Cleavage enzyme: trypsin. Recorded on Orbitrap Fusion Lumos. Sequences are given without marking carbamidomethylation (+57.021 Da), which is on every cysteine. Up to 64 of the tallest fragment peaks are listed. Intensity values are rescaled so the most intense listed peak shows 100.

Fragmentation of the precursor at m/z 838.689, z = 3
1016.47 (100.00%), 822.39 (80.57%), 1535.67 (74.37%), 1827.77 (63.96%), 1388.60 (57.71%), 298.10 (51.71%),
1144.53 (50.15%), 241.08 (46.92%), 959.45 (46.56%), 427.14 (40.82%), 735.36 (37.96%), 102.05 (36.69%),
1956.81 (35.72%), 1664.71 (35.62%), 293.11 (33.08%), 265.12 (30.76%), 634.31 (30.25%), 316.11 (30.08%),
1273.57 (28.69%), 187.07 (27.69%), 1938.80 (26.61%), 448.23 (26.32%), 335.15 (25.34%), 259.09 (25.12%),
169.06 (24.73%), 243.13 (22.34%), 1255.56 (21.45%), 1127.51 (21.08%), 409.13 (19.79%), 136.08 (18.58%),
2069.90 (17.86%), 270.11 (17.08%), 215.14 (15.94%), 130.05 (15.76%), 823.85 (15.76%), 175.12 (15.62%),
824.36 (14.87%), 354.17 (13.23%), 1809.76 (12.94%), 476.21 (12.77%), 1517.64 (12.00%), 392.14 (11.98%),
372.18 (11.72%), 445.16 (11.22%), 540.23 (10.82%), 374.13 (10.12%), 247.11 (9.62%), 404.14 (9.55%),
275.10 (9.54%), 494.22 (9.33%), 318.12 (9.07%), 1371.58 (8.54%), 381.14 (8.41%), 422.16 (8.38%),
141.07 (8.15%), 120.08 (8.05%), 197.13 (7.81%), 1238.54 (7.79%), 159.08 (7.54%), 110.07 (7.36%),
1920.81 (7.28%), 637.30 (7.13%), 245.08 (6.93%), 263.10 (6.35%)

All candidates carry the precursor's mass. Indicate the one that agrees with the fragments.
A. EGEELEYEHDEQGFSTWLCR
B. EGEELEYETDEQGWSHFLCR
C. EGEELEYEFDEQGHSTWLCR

Choice C (EGEELEYEFDEQGHSTWLCR).

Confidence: secure
Peak labels: y1 175.12, y2 335.15, y3 448.23, y4 634.31, y5 735.36, y6 822.39, y7 959.45, y8 1016.47, y9 1144.53, y10 1273.57, y10 2+ 637.30, y11 1388.60, y12 1535.67, y13 1664.71, y14 1827.77, y15 1956.81, y16 2069.90, b2 187.07, b3 316.11, b4 445.16, y2-NH3 318.12, y9-NH3 1127.51, y10-H2O 1255.56, y13-H2O 2+ 823.85, y14-H2O 1809.76, y15-H2O 1938.80, b2-H2O 169.06, b3-H2O 298.10, b4-H2O 427.14, b5-H2O 540.23, a1 102.05, a2 159.08, internal EL-CO 215.14, internal EE-H2O 241.08, internal EL 243.13, internal DE 245.08, internal EE 259.09, internal FD 263.10, internal EY-CO 265.12, internal EY-H2O 275.10, internal EY 293.11, internal EEL-H2O 354.17, internal EEL 372.18, internal EFD-H2O 374.13, internal EFD 392.14, internal EYE-H2O 404.14, internal EYE 422.16, imm. H 110.07, imm. F 120.08, imm. Y 136.08